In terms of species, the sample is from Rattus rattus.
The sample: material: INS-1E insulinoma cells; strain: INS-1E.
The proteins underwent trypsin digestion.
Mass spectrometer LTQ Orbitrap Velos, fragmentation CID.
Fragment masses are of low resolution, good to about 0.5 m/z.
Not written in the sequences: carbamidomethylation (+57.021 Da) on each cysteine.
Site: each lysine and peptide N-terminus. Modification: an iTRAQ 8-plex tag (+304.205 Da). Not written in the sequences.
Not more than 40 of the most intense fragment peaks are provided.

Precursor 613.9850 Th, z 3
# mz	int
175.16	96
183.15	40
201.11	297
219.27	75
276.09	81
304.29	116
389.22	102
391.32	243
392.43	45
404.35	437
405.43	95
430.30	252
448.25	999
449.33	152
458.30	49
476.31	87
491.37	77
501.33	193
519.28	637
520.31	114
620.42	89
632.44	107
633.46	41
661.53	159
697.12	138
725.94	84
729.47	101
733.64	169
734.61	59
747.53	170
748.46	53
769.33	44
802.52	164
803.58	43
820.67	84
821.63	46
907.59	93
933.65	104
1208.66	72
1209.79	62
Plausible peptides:
* VSELSLCDLAGSER	99%
PTMs: only the fixed ones
Formula: C69[13C]7H130N21[15N]O28S
Bond coverage: 13 of 13
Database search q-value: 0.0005
Protein match: Kinesin family member 20B (Kif20b, A0A8I6AFD4)
Position in protein: 372-385
Residues whose order the peaks leave open: none
Interpreted peaks: 175.16: y1, 304.29: y2, 391.32: y3, 392.43: y3 M+1, 404.35: b1, 405.43: b1 M+1, 430.30: y4-18, 448.25: y4, 449.33: y4 M+1, 491.37: b2, 501.33: y5-18, 519.28: y5, 520.31: y5 M+1, 620.42: b3, 632.44: y6, 633.46: y6 M+1, 661.53: b9^2, 697.12: b10^2, 729.47: y7-18, 733.64: b4, 734.61: b4 M+1, 747.53: y7, 748.46: y7 M+1, 769.33: b12^2, 802.52: b5-18, 803.58: b5-18 M+1, 820.67: b5, 821.63: b5 M+1, 907.59: y8, 933.65: b6, 1208.66: b8, 1209.79: b8 M+1